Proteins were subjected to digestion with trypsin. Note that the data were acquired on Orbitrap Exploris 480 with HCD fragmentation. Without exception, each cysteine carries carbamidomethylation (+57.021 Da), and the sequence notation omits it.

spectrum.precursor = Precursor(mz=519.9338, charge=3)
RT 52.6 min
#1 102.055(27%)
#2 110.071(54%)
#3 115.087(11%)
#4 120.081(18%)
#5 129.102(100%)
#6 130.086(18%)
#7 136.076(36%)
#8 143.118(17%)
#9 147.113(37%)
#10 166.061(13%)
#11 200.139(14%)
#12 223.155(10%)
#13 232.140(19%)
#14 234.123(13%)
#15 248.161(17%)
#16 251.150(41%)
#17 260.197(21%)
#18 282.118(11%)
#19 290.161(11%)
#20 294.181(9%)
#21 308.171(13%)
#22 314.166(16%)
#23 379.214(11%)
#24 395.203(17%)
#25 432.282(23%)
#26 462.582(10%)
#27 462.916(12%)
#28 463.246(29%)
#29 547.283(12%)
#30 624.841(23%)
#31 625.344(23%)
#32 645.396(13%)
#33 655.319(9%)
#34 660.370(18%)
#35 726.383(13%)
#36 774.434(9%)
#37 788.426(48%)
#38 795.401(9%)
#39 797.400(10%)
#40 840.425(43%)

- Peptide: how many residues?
  Its length is 14 residues.

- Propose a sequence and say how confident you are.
  GSHLPYEENVALTK
P(correct): 0.99
Lower-ranked matches: none in contention

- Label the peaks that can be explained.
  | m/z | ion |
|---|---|
| 102.06 | E immonium |
| 110.07 | H immonium |
| 129.10 | y1-H2O |
| 130.09 | y1-NH3 |
| 136.08 | Y immonium |
| 147.11 | y1 |
| 248.16 | y2 |
| 282.12 | b3 |
| 395.20 | b4 |
| 432.28 | y4 |
| 645.40 | y6 |
| 655.32 | b6 |
| 774.43 | y7 |

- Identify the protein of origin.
  Fructose-bisphosphate aldolase (BT_1691, Q8A734, Bacteroides thetaiotaomicron), residues 117 to 130; it is shared, with other genes numbering 12.

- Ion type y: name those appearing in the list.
  y1, y2, y4, y6 and y7.

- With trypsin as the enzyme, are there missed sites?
  Missed cleavages: none.